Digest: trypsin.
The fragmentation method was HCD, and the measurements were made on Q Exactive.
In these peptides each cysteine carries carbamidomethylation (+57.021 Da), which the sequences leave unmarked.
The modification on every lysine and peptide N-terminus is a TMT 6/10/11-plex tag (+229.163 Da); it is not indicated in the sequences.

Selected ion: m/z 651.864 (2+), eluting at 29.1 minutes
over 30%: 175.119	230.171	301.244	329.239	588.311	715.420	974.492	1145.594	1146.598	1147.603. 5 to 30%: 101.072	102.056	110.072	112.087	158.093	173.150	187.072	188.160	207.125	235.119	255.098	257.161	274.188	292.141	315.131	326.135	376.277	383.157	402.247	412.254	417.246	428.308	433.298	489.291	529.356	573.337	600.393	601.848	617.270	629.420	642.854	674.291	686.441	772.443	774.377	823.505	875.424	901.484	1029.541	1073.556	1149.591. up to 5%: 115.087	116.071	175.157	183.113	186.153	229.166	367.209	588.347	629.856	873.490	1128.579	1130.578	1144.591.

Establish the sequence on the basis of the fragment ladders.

Since the precursor at m/z 651.864 has charge 2+, its neutral mass is 1301.713 Da.

Reading the y ions from the C-terminus, with water plus a proton (19.018) as the start:
y1 175.119: +156.101 = R
y2 274.188: +99.069 = V
y3 402.247: +128.059 = Q
y(n) 588.311: +186.064 = a mass that would fit W, or A + D, or E + G
y(n) 774.377: +186.066 = a mass that would fit W, or A + D, or E + G
y(n) 875.424: +101.047 = T
y(n) 974.492: +99.068 = V
Subtracting the last y ion from MH+: 328.23 = V with the terminal +229.16

b fragments, read from the N-terminus, starting with one proton (1.007):
b1 329.239: +328.232 = V with the terminal +229.16
b2 428.308: +99.069 = V
b3 529.356: +101.048 = T
b4 600.393: +71.037 = A
b5 715.420: +115.027 = D
b6 772.443: +57.023 = G
b7 901.484: +129.041 = E
b8 1029.541: +128.057 = Q
Whole peptide (MH+, less water) minus the last b ion: 255.17 = a mass that would fit R + V

The match is the peptide VVTADGEQVR. Its calculated mass is 1301.714 Da.

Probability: 99%
Fragment assignments: 230.171 (whole tag); 588.311 (y5); 175.119 (y1); 329.239 (b1); 301.244 (a1); 715.420 (b5); 974.492 (y9); 428.308 (b2); 901.484 (b7); 875.424 (y8); 402.247 (y3); 101.072 (immonium Q); 158.093 (y1-NH3); 772.443 (b6); 1029.541 (b8); 102.056 (immonium E); 529.356 (b3); 257.161 (y2-NH3); 274.188 (y2); 600.393 (b4); 187.072 (int AD); 642.854 (p-H2O^2); 112.087 (immonium R-NH3); 774.377 (y7); 315.131 (int GEQ); 873.490 (a7)